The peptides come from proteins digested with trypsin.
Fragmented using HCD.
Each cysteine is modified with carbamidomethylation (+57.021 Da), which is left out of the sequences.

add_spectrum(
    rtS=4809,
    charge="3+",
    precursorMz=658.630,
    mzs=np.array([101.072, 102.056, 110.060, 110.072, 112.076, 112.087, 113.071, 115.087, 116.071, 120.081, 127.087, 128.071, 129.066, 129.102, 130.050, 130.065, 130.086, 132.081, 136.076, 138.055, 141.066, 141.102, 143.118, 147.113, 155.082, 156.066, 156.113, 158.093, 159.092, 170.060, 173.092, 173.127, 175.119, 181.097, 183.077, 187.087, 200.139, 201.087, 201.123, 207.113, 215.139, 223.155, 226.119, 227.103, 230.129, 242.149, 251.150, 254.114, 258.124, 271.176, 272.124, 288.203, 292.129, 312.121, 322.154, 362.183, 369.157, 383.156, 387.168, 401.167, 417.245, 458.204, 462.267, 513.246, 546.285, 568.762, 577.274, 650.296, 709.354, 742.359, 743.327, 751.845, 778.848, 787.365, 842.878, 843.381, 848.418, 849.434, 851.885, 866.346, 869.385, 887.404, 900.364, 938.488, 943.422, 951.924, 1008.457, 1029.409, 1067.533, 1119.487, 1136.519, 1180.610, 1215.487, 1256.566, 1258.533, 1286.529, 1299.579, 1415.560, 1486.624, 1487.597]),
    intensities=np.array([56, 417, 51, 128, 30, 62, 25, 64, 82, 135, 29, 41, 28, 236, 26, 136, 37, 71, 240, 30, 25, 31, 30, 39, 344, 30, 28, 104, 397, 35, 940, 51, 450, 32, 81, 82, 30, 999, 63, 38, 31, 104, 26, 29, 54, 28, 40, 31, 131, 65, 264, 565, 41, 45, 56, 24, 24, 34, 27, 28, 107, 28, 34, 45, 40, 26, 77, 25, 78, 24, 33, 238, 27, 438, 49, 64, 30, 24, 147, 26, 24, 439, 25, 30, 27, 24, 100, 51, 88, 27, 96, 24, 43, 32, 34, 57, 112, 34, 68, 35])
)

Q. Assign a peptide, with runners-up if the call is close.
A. AEAEAWYQCRYEELR, probability 99%

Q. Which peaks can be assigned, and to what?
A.
- 101.072: immonium Q
- 102.056: immonium E
- 112.087: immonium R-NH3
- 136.076: immonium Y
- 158.093: y1-NH3
- 159.092: immonium W
- 173.092: a2
- 175.119: y1
- 183.077: b2-H2O
- 201.087: b2
- 230.129: int AW-CO
- 254.114: b3-H2O
- 258.124: int AW
- 271.176: y2-NH3
- 272.124: b3
- 288.203: y2
- 292.129: int YQ
- 369.157: int EAW-H2O
- 383.156: b4-H2O
- 387.168: int EAW
- 401.167: b4
- 417.245: y3
- 458.204: int AEAW
- 513.246: y7++
- 546.285: y4
- 568.762: y8-NH3++
- 577.274: y8++
- 650.296: y9-NH3++
- 709.354: y5
- 743.327: y10-NH3++
- 751.845: y10++
- 778.848: y11-NH3++
- 787.365: y11++
- 842.878: y12-H2O++
- 843.381: y12-H2O++ isotope
- 848.418: y6-NH3
- 851.885: y12++
- 887.404: y13++
- 951.924: y14++
- 1008.457: y7-NH3
- 1136.519: y8-NH3
- 1299.579: y9-NH3

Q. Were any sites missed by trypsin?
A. 1 in total, after R10.

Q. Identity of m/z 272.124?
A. That peak, m/z 272.124, is b3: the first 3 residues (AEA), charge 1+.